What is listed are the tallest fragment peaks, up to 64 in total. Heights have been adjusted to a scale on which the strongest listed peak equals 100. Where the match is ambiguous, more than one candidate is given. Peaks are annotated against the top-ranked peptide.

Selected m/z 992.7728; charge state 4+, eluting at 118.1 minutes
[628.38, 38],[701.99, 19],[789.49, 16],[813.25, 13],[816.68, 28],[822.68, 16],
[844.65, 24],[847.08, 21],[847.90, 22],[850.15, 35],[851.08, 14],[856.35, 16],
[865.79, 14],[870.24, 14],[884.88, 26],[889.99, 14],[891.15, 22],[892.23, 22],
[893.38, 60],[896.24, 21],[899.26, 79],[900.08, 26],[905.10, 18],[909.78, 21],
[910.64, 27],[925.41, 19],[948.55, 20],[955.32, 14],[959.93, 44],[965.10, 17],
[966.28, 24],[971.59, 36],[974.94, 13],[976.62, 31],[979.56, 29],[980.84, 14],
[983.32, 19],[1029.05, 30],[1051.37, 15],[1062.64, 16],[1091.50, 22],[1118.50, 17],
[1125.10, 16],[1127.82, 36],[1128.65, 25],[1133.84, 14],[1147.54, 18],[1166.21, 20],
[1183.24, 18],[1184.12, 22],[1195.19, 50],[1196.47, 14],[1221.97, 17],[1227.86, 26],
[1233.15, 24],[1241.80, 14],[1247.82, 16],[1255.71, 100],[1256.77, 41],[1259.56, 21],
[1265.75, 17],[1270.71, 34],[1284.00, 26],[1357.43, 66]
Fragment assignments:
y11++: 628.38
b16++: 847.90
b21++: 1233.15
y11: 1255.71
y11 M+1: 1256.77
b22++: 1284.00
b23++: 1357.43
Best match: RVYATILNAGTNTDGFK(+229.16)EQGVTFPSGDIQEQLIR
Conf.: low, 55%
Other possibilities: something else - low, 45%

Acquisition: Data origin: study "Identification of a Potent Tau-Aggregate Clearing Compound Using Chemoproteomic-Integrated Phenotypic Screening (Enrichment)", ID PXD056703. Sampled organism(s): Homo sapiens. Sample details: strain: SH-SY5Y; material: cell lysate; extract: streptavidin enrichment of probe-labelled proteins. Proteins were proteolysed with trypsin. These are CID spectra acquired on Orbitrap Fusion Lumos. The fragment scans are low resolution (about ±0.5 m/z).